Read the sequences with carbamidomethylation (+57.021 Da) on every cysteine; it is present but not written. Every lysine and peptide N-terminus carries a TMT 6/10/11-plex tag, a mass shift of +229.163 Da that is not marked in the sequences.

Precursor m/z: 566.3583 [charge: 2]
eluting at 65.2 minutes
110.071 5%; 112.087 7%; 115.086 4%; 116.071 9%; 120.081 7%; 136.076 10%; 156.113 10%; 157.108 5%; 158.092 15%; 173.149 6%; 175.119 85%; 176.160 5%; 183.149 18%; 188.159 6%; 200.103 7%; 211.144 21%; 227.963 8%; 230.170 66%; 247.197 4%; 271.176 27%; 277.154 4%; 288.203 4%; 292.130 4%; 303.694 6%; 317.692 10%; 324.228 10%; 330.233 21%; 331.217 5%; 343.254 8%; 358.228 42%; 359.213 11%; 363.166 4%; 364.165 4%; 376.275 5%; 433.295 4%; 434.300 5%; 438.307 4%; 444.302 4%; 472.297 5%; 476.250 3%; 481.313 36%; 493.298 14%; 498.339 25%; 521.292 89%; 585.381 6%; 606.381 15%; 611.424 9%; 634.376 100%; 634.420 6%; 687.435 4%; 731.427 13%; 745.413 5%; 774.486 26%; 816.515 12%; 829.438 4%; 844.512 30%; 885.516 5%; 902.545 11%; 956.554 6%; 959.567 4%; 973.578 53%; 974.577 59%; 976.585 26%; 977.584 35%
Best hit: QYLPIIR (99%)
Elemental formula: C51[13C]4H91N12[15N]O12
Theoretical neutral mass: 1130.7015 Da
Error: +0.5 ppm
Matched intensity: 65%
Cleavages seen: 6 of 6
From protein: Phenylalanine--tRNA ligase beta subunit (beta-PheRS, Q9VCA5)
Protein's organism: Drosophila melanogaster
Peaks accounted for: 634.376: b3+; 521.292: b2+; 175.119: y1+; 230.170: whole tag; 358.228: b1+; 481.313: y4-NH3+; 844.512: b5+; 271.176: y2-NH3+; 774.486: y6+; 498.339: y4+; 330.233: a1+; 211.144: internal LP; 183.149: internal LP-CO; 158.092: y1-NH3+; 606.381: a3+; 493.298: a2+; 731.427: b4+; 816.515: a5+; 136.076: Y immonium; 324.228: internal LPI; 611.424: y5+; 112.087: R-NH3 immonium; 157.108: y1-H2O+; 277.154: internal YL; 288.203: y2+

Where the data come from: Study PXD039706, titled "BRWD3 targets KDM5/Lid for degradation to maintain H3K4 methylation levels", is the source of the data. organism=Drosophila melanogaster. Enzyme used for proteolysis: trypsin. Run on Orbitrap Fusion, fragmented with HCD.